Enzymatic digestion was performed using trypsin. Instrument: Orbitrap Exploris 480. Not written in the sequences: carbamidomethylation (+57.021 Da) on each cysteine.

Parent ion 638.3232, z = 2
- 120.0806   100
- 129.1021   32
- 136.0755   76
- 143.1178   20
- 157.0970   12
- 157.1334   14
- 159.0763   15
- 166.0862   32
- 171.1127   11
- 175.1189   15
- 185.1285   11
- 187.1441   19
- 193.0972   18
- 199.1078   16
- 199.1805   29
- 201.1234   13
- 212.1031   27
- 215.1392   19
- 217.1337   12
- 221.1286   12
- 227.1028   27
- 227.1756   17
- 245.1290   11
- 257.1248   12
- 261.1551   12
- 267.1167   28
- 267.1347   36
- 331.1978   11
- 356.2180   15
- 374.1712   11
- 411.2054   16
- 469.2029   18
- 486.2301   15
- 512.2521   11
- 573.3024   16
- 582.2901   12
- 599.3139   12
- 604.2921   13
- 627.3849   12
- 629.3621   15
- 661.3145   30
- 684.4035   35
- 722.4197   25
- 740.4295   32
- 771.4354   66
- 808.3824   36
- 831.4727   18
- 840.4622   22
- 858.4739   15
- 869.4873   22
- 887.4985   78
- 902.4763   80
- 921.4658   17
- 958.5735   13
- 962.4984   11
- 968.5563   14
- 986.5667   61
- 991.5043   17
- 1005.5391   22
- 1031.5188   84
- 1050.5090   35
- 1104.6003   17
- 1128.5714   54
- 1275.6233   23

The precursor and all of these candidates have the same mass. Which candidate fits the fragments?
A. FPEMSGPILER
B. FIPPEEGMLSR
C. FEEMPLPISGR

A (FPEMSGPILER). A count of matched b and y ions gives 9 for A, 3 for B and 2 for C.

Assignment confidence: 99%
Ion assignments:
immonium F	120.0806
y9	1031.5188
y8	902.4763
y7	771.4354
y10	1128.5714
y6	684.4035
int ILE	356.2180
y1	175.1189
a2	217.1337
y5	627.3849
b3	374.1712
b2	245.1290